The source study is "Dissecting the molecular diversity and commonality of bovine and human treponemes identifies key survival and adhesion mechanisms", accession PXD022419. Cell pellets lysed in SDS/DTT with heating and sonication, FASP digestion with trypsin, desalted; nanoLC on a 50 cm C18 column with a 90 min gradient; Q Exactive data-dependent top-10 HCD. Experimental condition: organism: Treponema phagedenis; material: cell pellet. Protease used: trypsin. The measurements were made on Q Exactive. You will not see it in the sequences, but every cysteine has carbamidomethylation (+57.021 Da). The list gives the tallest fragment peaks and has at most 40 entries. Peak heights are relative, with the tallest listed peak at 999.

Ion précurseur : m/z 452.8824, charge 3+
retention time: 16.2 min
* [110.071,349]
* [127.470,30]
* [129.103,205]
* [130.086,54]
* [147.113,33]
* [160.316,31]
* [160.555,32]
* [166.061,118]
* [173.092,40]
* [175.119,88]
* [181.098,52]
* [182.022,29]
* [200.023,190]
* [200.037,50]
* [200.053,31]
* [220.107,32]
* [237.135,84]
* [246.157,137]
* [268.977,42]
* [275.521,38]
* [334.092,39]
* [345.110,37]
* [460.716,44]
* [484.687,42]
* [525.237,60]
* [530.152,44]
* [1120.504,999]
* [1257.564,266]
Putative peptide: VHAEMEREEAR
Certainty: almost certain
Calculated mass: 1355.6252 Da
Precursor mass error: +0.1 ppm
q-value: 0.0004
Precursor neutral mass: 1355.625 Da
Residues the ladder does not order: M5-E9
Peaks accounted for: 110.071 is Imm-H; 175.119 is y1; 237.135 is b2; 246.157 is y2; 460.716 is y7^2; 525.237 is y8^2; 1120.504 is y9; 1257.564 is y10